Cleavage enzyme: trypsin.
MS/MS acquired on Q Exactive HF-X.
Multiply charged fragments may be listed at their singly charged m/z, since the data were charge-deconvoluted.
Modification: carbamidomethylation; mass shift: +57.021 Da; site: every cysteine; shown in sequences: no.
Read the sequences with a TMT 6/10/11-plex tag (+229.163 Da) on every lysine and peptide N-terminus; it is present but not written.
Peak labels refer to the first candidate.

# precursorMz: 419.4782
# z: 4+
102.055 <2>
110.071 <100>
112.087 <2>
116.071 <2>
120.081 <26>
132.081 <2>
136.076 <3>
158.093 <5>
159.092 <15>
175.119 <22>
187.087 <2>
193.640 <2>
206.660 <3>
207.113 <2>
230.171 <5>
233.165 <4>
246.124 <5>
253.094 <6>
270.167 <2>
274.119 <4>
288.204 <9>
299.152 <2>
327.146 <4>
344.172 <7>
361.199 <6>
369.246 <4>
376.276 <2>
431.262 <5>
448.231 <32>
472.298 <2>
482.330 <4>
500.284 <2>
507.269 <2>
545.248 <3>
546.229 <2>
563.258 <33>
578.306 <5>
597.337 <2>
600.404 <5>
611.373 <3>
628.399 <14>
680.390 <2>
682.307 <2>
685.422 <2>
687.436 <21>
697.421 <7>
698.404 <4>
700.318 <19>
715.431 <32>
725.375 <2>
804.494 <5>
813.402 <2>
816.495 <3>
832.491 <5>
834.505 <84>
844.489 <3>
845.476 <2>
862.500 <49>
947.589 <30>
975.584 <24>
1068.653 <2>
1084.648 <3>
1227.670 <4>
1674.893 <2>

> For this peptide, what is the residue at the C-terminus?
Arginine, i.e. R.

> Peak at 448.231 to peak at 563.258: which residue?
The peaks are 115.027 apart, matching aspartate (D) with residue mass 115.027.

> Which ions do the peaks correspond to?
mz,ion
175.119,y1
361.199,y2
448.231,y3
563.258,y4
700.318,y5
813.402,y6
193.640,b1^2
628.399,b3
715.431,b4
862.500,b5
975.584,b6
1227.670,b8
158.093,y1-NH3
344.172,y2-NH3
545.248,y4-H2O
546.229,y4-NH3
682.307,y5-H2O
482.330,b2-NH3
611.373,b3-NH3
697.421,b4-H2O
698.404,b4-NH3
844.489,b5-H2O
845.476,b5-NH3
600.404,a3
687.436,a4
834.505,a5
947.589,a6
1674.893,precursor
246.124,SW-CO internal
253.094,HD internal
274.119,SW internal
102.055,immonium E
110.071,immonium H
112.087,immonium R-NH3
120.081,immonium F
159.092,immonium W
230.171,tag ion

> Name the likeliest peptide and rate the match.
RLESFLHDSWR
Estimated confidence: 99%
Competing matches: none close

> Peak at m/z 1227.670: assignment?
The signal at m/z 1227.670 is annotated b8: the first 8 residues (RLESFLHD), charge 1+.

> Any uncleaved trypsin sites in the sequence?
1, after R1.